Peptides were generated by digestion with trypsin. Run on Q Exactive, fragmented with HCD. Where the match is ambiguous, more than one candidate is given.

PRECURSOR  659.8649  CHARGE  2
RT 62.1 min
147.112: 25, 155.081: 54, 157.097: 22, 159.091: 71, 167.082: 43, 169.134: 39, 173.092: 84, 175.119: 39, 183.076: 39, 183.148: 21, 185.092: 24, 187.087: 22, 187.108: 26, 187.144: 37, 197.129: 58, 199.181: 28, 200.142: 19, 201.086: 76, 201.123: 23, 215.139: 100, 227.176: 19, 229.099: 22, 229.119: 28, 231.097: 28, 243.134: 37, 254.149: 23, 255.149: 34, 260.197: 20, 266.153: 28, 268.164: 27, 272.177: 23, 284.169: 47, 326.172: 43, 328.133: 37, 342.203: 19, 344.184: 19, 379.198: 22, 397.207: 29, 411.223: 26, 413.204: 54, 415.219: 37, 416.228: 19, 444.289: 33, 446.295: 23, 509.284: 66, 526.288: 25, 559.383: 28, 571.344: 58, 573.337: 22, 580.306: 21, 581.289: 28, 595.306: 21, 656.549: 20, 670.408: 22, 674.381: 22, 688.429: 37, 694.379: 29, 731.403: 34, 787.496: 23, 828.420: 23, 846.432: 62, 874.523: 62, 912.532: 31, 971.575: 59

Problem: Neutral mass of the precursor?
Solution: 1317.715 Da, found by subtracting 1.00728 from the m/z and multiplying the difference by 2.

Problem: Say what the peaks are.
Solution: 173.092 a2+ | 201.086 b2+ | 874.523 y8+ | 971.575 y9+ | 413.204 int. PSVE | 183.076 b2-H2O+ | 688.429 y6+ | 559.383 y5+ | 147.112 y1+ | 526.288 int. PSVEL | 787.496 y7+ | 446.295 y4+ | 670.408 y6-H2O+ | 260.197 y2+ | 342.203 int. VEL

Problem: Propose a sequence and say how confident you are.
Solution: EAFPSVELSVIK
Match probability: 99%
Other candidates: -